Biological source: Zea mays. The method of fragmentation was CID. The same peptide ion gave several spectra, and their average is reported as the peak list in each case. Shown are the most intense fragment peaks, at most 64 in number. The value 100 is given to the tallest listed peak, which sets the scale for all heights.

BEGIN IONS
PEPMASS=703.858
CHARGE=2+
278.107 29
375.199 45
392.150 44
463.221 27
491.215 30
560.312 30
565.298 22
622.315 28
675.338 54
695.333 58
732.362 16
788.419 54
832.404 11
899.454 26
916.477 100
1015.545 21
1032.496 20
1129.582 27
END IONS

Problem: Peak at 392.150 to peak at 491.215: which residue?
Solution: A difference of 99.065 is observed; it matches valine (V), residue mass 99.068.

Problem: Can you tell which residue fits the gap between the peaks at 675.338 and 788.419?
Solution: Gap: 113.081 | Match: leucine or isoleucine (L/I) | Residue mass: 113.084

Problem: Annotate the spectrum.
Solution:
m/z 278.11: b2
m/z 375.20: y3
m/z 392.15: b3
m/z 463.22: a4
m/z 491.22: b4
m/z 560.31: y5
m/z 622.32: y11²⁺
m/z 675.34: y6
m/z 695.33: p-NH3²⁺
m/z 732.36: b6
m/z 788.42: y7
m/z 899.45: y8-NH3
m/z 916.48: y8
m/z 1015.55: y9
m/z 1032.50: b9

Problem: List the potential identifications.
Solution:
  YNNVQLDGKPMK (prob. 99%)

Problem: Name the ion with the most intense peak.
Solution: mz=916.477; ion=y8; description=the last 8 residues (QLDGKPMK), charge 1+

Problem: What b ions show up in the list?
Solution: b2, b3, b4, b6 and b9.

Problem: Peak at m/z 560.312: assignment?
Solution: m/z 560.312: y5, the last 5 residues (GKPMK), charge 1+.

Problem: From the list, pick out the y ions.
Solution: y3, y5, y6, y7, y8, y9 and y11.